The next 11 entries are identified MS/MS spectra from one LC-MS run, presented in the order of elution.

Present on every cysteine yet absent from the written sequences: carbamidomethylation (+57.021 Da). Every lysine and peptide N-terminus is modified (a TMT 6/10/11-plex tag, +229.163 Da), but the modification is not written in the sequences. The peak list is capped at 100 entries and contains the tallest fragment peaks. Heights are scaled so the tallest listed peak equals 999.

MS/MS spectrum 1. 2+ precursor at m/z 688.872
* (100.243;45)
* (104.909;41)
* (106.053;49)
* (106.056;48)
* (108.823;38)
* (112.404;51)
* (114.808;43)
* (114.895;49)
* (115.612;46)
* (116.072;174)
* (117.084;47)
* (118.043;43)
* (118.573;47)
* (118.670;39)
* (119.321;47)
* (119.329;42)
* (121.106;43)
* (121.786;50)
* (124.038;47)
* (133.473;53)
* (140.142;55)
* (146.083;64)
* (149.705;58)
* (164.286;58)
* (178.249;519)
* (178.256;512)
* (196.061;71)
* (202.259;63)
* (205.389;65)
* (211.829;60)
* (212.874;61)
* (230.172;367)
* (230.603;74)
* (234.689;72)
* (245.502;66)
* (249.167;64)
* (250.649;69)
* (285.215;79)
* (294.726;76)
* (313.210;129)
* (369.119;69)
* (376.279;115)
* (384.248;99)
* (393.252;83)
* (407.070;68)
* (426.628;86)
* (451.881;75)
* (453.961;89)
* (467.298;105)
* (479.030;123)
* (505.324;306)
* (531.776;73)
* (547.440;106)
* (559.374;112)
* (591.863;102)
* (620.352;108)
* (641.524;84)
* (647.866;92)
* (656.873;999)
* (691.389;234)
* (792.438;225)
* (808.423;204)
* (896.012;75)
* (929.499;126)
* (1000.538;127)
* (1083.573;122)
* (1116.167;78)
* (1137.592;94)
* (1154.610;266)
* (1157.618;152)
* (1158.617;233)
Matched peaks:
230.17 cleaved tag
376.28 y1
384.25 b2-CH4SO
505.32 y2
620.35 y3
656.87 precursor-CH4SO++
691.39 y4
792.44 y5
808.42 b6-CH4SO
929.50 y6
1000.54 y7
Best match: M(+15.99)AHTADEK, probability 0.90

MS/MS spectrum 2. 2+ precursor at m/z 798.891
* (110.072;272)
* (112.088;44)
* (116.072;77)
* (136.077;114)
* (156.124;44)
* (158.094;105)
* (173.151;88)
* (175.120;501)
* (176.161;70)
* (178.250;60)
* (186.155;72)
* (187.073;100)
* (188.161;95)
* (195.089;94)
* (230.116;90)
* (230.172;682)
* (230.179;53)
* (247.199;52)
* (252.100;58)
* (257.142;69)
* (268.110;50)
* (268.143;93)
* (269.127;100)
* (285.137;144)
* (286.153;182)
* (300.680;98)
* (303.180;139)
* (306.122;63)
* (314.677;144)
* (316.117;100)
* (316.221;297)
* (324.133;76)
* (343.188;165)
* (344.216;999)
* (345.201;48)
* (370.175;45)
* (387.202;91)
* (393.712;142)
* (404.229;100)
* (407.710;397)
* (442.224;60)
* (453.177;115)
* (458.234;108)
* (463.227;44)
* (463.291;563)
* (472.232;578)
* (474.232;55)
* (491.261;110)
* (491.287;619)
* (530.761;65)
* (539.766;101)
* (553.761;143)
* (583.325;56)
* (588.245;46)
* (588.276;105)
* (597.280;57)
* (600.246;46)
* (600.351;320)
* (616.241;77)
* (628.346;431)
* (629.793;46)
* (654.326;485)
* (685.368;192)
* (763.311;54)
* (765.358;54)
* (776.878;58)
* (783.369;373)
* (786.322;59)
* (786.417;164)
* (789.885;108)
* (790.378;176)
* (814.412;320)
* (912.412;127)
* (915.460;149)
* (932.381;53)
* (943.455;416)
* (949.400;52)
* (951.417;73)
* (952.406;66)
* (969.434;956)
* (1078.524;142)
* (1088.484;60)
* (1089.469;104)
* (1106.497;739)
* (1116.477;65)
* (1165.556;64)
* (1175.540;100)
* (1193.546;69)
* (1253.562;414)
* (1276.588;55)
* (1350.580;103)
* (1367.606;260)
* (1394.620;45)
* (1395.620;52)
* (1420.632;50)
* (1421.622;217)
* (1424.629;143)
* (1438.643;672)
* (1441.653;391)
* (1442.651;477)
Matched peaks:
110.07 Imm-H
112.09 Imm-R-NH3
136.08 Imm-Y
158.09 y1-NH3
175.12 y1
187.07 int GE
195.09 int HG
230.12 int TQ
230.17 cleaved tag
257.14 int FH-CO
285.14 int FH
286.15 y2-NH3
303.18 y2
306.12 int HGE-H2O
316.12 int GEE
316.22 a1
324.13 int HGE
344.22 b1
387.20 y3-NH3
404.23 y3
407.71 b5++
453.18 int HGEE
463.23 b6-H2O++
463.29 a2
472.23 b6++
474.23 y4-NH3
491.26 y4
491.29 b2
553.76 b7++
588.28 b8-H2O++
597.28 b8++
600.35 a3
628.35 b3
654.33 y5
685.37 b4
765.36 y6-H2O
783.37 y6
786.42 a5
789.89 precursor-H2O++
790.38 precursor-NH3++
814.41 b5
912.41 y7
915.46 a6
943.46 b6
951.42 y8-H2O
952.41 y8-NH3
969.43 y8
1088.48 y9-H2O
1089.47 y9-NH3
1106.50 y9
1165.56 a8
1175.54 b8-H2O
1193.55 b8
1253.56 y10
1276.59 b9-H2O
Best match: NFHGEEYSTQR, probability 0.99

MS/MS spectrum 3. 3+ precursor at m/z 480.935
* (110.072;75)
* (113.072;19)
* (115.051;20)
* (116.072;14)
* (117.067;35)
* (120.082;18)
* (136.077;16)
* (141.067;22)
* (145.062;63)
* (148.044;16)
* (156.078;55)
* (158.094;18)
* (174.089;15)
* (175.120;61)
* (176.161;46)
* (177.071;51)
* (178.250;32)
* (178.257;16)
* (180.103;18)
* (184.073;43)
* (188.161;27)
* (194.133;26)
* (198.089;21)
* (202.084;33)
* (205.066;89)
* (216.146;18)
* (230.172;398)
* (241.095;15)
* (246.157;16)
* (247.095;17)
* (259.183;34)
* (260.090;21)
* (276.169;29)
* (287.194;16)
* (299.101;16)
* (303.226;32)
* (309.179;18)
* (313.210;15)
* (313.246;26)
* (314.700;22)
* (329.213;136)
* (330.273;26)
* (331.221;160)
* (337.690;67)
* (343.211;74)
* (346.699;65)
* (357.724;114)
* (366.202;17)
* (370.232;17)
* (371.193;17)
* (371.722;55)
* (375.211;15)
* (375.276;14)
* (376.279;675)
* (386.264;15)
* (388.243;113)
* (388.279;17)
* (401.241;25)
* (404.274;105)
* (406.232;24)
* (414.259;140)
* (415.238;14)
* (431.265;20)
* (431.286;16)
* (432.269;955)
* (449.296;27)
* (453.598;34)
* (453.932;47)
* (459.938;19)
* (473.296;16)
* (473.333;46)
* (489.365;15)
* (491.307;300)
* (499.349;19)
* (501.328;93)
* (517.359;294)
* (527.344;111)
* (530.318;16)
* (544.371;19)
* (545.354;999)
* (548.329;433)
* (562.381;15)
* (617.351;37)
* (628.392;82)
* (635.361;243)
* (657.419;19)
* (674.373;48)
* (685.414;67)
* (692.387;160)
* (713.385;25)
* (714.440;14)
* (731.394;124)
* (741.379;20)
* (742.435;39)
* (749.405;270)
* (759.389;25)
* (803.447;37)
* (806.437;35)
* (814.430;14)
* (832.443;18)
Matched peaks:
115.05 int GG
117.07 int GS-CO
145.06 int GS
177.07 int M(+15.99)G-CO
184.07 int GGS-H2O
202.08 int GGS
205.07 int M(+15.99)G
230.17 cleaved tag
246.16 y2++
260.09 int SGD
303.23 a1
309.18 y4-H2O++
331.22 b1
337.69 y5-H2O++
346.70 y5++
366.20 y6-H2O++
375.21 y6++
376.28 y1
404.27 a2
414.26 b2-H2O
432.27 b2
473.30 y2-H2O
491.31 y2
517.36 a3
527.34 b3-H2O
530.32 y3-H2O
545.35 b3
548.33 y3
617.35 y4-H2O
628.39 b4-CH4SO
635.36 y4
685.41 b5-CH4SO
692.39 b4
742.44 b6-CH4SO
806.44 b6
832.44 y7-CH4SO
Best match: TTIM(+15.99)GGSGDK, probability 0.99

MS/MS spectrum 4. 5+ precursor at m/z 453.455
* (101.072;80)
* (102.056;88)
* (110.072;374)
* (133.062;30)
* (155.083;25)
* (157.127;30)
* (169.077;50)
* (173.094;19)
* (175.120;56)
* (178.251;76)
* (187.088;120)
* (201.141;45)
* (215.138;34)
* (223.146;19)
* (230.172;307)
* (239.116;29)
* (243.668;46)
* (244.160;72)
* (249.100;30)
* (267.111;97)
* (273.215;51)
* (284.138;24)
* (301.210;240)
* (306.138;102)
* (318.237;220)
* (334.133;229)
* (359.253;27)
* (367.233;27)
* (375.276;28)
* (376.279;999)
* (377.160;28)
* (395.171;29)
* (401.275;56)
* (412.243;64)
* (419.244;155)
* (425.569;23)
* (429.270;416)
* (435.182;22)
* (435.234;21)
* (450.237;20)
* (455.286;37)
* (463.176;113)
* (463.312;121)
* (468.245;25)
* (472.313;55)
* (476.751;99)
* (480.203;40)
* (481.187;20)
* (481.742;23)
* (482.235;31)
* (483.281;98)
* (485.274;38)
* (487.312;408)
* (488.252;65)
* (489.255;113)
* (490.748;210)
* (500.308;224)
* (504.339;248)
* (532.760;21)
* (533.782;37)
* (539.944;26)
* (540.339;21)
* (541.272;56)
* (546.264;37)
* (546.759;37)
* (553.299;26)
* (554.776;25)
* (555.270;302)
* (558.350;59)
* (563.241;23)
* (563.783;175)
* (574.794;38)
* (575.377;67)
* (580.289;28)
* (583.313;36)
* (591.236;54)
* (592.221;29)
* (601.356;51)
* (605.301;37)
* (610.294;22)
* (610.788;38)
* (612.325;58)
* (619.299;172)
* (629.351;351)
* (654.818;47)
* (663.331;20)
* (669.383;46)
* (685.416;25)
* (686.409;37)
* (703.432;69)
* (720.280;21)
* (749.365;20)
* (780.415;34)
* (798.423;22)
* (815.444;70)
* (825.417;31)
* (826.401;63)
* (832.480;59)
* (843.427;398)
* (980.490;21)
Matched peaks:
102.06 Imm-E
110.07 Imm-H
230.17 cleaved tag
359.25 y1-NH3
367.23 b1
376.28 y1
463.31 y2
533.78 b7++
553.30 b3
583.31 b8++
Best match: HADEVERVHGAEGALSK, probability 0.90

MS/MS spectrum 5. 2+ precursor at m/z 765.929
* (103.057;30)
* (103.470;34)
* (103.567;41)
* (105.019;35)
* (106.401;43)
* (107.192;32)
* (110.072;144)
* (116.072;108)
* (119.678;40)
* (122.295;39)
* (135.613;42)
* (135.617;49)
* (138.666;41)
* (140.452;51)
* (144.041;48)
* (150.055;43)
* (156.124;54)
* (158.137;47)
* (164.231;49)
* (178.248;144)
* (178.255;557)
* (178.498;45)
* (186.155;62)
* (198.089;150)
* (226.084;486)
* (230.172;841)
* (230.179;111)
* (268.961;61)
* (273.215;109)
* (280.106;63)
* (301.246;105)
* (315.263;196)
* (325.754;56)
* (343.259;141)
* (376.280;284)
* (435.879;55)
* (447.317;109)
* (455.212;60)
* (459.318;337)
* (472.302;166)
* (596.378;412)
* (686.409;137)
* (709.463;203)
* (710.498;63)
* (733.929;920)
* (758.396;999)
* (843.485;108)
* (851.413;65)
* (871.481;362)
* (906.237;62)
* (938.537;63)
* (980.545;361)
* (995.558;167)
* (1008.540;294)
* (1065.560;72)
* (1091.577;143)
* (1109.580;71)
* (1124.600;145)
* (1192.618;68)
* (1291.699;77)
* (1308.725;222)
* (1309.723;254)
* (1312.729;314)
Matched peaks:
110.07 Imm-H
230.17 cleaved tag
315.26 a1
343.26 b1
376.28 y1
459.32 y2-CH4SO
472.30 b2
596.38 y3-CH4SO
709.46 y4-CH4SO
733.93 precursor-CH4SO++
758.40 b5
843.49 a6
871.48 b6
938.54 y6-CH4SO
980.55 a7
995.56 y7-CH4SO
1008.54 b7
1091.58 b8-CH4SO
1124.60 y8-CH4SO
Best match: IEGNDIHM(+15.99)K, probability 0.99

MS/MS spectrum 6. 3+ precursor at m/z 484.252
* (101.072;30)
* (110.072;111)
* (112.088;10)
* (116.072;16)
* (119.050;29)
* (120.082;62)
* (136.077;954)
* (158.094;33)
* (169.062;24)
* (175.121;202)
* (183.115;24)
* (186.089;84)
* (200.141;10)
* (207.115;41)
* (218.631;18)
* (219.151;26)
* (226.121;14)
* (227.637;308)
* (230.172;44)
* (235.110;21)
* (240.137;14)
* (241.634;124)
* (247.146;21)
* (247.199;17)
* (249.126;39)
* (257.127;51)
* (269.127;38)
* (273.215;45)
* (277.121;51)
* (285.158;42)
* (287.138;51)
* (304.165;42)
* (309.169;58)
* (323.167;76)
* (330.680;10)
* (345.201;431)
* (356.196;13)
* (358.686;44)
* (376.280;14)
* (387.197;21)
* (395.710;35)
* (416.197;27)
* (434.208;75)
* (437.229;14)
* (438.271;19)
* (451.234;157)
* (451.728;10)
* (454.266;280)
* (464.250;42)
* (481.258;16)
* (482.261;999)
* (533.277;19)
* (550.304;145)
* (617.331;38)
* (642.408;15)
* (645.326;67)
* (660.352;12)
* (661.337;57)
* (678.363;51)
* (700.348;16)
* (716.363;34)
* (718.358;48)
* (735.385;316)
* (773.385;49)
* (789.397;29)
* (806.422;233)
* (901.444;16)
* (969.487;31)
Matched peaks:
101.07 Imm-Q
110.07 Imm-H
112.09 Imm-R-NH3
120.08 Imm-F
136.08 Imm-Y
158.09 y1-NH3
175.12 y1
186.09 int GQ
207.12 int YA-CO
219.15 int VF-CO
226.12 y3++
230.17 cleaved tag
235.11 int YA
241.63 b2++
247.15 int VF
249.13 int FE-CO
257.13 int AGQ
277.12 int FE
285.16 int GQV
287.14 y2-NH3
304.17 y2
323.17 b3++
330.68 y5-H2O++
345.20 b1
356.20 int AGQV
358.69 b4++
387.20 b5++
434.21 y3-NH3
451.23 y3
454.27 a2
464.25 b2-H2O
482.26 b2
533.28 y4-NH3
550.30 y4
617.33 a3
645.33 b3
660.35 y5-H2O
661.34 y5-NH3
678.36 y5
716.36 b4
718.36 y6-NH3
735.39 y6
773.39 b5
789.40 y7-NH3
806.42 y7
901.44 b6
969.49 y8
Best match: DHYAGQVFER, probability 0.99

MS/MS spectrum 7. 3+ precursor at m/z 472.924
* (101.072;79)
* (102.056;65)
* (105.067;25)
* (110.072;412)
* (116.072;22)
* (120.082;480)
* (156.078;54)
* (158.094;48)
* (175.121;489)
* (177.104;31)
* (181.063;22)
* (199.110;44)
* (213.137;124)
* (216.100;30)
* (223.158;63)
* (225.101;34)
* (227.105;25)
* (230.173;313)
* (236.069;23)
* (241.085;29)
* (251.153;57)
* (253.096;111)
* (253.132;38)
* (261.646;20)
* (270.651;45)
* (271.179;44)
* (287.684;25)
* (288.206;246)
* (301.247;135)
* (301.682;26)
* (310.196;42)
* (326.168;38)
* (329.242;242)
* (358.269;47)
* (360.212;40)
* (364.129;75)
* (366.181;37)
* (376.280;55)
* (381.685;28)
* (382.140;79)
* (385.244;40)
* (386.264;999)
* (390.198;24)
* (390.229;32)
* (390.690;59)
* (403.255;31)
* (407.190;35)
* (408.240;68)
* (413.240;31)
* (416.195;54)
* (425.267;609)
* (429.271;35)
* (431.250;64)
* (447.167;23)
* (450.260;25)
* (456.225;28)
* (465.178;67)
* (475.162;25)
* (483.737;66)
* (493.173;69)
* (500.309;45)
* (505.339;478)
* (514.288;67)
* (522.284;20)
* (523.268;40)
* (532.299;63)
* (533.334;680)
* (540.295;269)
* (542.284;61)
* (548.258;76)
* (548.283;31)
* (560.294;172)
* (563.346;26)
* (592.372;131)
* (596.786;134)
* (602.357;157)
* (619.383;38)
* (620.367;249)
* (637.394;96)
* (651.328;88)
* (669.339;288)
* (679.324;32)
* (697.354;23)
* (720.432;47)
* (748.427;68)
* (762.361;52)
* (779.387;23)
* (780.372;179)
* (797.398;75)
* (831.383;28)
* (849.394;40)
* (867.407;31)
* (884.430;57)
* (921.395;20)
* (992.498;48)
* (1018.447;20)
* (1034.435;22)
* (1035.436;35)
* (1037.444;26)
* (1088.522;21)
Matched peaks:
101.07 Imm-Q
102.06 Imm-E
110.07 Imm-H
120.08 Imm-F
158.09 y1-NH3
175.12 y1
213.14 y3++
216.10 int SQ
223.16 int HI-CO
225.10 int DH-CO
230.17 cleaved tag
251.15 int HI
253.10 int DH
261.65 y4-H2O++
270.65 y4++
271.18 y2-NH3
288.21 y2
301.25 a1
326.17 y5-H2O++
329.24 b1
358.27 a2
364.13 int EDH-H2O
366.18 int DHI
382.14 int EDH
386.26 b2
390.20 y6-H2O++
390.69 y6-NH3++
408.24 y3-NH3
425.27 y3
505.34 a3
522.28 y4-H2O
523.27 y4-NH3
533.33 b3
540.30 y4
592.37 a4
602.36 b4-H2O
620.37 b4
651.33 y5-H2O
669.34 y5
720.43 a5
748.43 b5
779.39 y6-H2O
780.37 y6-NH3
797.40 y6
867.41 y7-NH3
884.43 y7
992.50 b7
1088.52 y9
Best match: VGFSQEDHIR, probability 0.99

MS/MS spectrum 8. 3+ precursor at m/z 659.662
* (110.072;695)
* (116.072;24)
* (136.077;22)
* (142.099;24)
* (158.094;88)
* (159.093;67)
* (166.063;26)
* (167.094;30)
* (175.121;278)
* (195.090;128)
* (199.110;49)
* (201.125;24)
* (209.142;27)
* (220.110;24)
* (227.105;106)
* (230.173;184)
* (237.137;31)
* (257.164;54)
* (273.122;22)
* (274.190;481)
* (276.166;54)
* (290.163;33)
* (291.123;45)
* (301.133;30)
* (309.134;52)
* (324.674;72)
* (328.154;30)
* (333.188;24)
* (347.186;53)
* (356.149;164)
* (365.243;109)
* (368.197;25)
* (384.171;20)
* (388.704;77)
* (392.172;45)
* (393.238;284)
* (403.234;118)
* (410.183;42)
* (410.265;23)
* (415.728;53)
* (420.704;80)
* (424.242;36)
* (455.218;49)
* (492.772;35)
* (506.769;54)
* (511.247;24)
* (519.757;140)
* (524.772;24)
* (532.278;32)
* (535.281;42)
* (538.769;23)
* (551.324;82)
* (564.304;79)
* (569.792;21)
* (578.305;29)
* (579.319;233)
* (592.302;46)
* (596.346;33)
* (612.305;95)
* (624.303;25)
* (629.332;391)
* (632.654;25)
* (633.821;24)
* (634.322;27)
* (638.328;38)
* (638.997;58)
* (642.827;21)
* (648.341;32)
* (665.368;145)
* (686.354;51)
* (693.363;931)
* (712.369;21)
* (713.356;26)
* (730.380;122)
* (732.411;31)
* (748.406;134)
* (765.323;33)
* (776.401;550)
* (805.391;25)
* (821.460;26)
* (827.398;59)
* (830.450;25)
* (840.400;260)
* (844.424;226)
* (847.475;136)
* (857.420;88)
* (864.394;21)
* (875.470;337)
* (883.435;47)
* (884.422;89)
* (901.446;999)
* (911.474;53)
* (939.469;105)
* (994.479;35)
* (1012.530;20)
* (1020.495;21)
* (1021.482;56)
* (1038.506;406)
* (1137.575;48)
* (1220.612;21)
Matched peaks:
110.07 Imm-H
136.08 Imm-Y
158.09 y1-NH3
159.09 Imm-W
167.09 int HG-CO
175.12 y1
195.09 int HG
199.11 int TP
209.14 int VH-CO
227.11 int PE
230.17 cleaved tag
237.14 int VH
257.16 y2-NH3
273.12 int GNT
274.19 y2
301.13 int WN
309.13 int HGN
328.15 int TPE
356.15 int PEE
365.24 a1
384.17 int M(+15.99)VH
393.24 b1
403.23 y3
410.18 int HGNT
455.22 int PEEV
511.25 y9-NH3++
519.76 y9++
532.28 y4
538.77 b6++
551.32 a2
579.32 b2
612.31 y5-NH3
624.30 b8++
629.33 y5
638.33 precursor-CH4SO+++
665.37 a3
693.36 b3
712.37 y6-H2O
713.36 y6-NH3
730.38 y6
776.40 b4-CH4SO
827.40 y7-NH3
840.40 b4
844.42 y7
875.47 b5-CH4SO
883.44 y8-H2O
884.42 y8-NH3
901.45 y8
911.47 a5
939.47 b5
1012.53 b6-CH4SO
1020.50 y9-H2O
1021.48 y9-NH3
1038.51 y9
1137.58 y10
1220.61 y11-CH4SO
Best match: YWNM(+15.99)VHGNTPEEVR, probability 0.99

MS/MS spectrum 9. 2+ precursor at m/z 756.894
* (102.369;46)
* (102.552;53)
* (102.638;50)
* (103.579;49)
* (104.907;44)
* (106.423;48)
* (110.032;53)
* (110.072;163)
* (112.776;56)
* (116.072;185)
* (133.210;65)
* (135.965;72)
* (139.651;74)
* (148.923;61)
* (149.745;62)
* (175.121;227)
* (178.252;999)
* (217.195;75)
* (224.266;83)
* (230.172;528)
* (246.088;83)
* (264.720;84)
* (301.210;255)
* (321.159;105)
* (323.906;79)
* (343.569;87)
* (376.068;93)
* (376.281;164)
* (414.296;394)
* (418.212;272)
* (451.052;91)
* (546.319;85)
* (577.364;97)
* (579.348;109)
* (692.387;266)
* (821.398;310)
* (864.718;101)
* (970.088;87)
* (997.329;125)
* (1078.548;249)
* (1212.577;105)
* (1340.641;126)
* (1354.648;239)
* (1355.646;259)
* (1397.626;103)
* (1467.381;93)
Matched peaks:
175.12 y1
230.17 cleaved tag
301.21 b1
321.16 y2-NH3
414.30 b2
418.21 y3-NH3
577.36 b3
692.39 b4
821.40 y7
1078.55 b8
1212.58 y10
Best match: ALYDQSGNPYR, probability 0.99

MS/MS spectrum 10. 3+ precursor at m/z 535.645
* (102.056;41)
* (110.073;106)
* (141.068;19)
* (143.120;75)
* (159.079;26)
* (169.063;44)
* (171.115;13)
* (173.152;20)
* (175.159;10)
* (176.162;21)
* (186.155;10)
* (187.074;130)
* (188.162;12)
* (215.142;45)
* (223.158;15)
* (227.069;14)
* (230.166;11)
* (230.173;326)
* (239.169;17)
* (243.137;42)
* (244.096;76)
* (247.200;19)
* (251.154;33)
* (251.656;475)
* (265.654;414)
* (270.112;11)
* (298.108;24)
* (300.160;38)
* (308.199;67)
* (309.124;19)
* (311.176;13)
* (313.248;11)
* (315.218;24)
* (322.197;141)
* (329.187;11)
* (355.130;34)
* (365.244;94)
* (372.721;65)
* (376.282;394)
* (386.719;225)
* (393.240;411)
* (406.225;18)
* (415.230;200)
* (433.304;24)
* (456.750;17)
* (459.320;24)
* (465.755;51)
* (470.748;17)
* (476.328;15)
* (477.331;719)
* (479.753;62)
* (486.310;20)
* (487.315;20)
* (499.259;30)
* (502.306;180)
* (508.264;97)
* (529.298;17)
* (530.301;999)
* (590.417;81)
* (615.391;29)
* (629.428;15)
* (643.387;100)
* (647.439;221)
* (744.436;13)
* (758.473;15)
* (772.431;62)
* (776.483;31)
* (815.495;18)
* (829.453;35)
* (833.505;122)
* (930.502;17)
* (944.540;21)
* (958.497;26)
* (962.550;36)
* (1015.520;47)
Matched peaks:
102.06 Imm-E
110.07 Imm-H
143.12 int GL-CO
159.08 int EG-CO
169.06 int EG-H2O
171.12 int GL
187.07 int EG
215.14 int LT
223.16 int HL-CO
230.17 y2-H2O++
230.17 cleaved tag
239.17 y2++
243.14 int LE
244.10 int GEG
251.15 int HL
265.65 b2++
300.16 int LEG
315.22 y4-H2O++
322.20 b3++
365.24 a1
376.28 y1
386.72 b4++
393.24 b1
406.23 b5-H2O++
415.23 b5++
459.32 y2-H2O
470.75 b6-H2O++
477.33 y2
479.75 b6++
499.26 b7-H2O++
502.31 a2
508.26 b7++
530.30 b2
590.42 y3
615.39 a3
629.43 y4-H2O
643.39 b3
647.44 y4
744.44 a4
758.47 y5-H2O
772.43 b4
776.48 y5
815.50 y6-H2O
829.45 b5
833.51 y6
930.50 a6
944.54 y7-H2O
958.50 b6
962.55 y7
1015.52 b7
Best match: YHLEGEGLTK, probability 0.99

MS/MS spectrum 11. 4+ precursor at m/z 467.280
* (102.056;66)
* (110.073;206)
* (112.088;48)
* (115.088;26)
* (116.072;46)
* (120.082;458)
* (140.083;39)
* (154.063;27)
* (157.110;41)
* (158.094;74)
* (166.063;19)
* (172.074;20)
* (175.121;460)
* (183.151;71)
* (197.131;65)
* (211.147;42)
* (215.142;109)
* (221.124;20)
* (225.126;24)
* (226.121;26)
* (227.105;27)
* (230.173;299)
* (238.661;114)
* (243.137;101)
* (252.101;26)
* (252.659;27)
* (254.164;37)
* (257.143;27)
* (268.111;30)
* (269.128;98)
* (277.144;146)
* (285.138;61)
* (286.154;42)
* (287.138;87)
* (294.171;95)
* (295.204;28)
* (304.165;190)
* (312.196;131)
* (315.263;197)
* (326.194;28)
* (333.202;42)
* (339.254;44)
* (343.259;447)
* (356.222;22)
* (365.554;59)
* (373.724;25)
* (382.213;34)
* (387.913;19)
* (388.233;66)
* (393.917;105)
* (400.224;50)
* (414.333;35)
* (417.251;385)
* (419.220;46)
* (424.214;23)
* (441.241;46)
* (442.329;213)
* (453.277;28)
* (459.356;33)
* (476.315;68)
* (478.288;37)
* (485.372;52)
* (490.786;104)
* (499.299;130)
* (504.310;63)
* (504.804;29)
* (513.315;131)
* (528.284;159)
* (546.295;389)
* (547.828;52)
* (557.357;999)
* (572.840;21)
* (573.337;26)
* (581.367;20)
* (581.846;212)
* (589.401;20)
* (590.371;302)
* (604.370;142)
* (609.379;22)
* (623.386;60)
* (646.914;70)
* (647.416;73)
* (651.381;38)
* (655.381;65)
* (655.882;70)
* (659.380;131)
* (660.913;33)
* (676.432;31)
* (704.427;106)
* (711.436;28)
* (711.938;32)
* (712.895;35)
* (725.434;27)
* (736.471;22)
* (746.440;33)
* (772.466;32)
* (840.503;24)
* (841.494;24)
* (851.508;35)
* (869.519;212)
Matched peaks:
102.06 Imm-E
110.07 Imm-H
112.09 Imm-R-NH3
120.08 Imm-F
157.11 y1-H2O
158.09 y1-NH3
175.12 y1
183.15 int PL-CO
211.15 int PL
215.14 int LE-CO
225.13 int LE-H2O
230.17 cleaved tag
243.14 int LE
254.16 int RP
257.14 int FH-CO
285.14 int FH
286.15 y2-H2O
287.14 y2-NH3
294.17 int HR
304.17 y2
315.26 a1
333.20 b6+++
343.26 b1
356.22 int LLE
365.55 b7+++
388.23 y9+++
400.22 y3-NH3
414.33 a2
417.25 y3
441.24 int FHR
442.33 b2
453.28 int PLLE
490.79 b6-NH3++
499.30 b6++
504.31 y8-H2O++
504.80 y8-NH3++
513.32 y8++
528.28 y4-H2O
546.30 y4
547.83 b7++
557.36 b3
572.84 y9-H2O++
573.34 y9-NH3++
581.85 y9++
604.37 b8++
655.38 y10++
655.88 y10++ iso1
659.38 y5
660.91 b9++
676.43 a4
704.43 b4
712.90 y11++
725.43 b10++
772.47 y6
841.49 b5
851.51 y7-H2O
869.52 y7
Best match: IVDFHRPLLELER, probability 0.99

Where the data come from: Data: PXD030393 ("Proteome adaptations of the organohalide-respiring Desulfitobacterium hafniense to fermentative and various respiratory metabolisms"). The sample is from Desulfitobacterium hafniense DCB-2. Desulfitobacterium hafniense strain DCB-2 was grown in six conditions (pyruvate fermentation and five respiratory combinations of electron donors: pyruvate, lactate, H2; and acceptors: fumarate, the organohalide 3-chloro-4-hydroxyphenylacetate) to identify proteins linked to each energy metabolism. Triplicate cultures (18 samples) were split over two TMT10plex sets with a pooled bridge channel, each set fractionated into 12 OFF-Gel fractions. Conditions of this sample: strain: DCB-2; material: cells; extract: OFF-Gel peptide fraction; fraction: 05. Proteolytic enzyme: trypsin. Spectra from Orbitrap Fusion Lumos, fragmentation method HCD.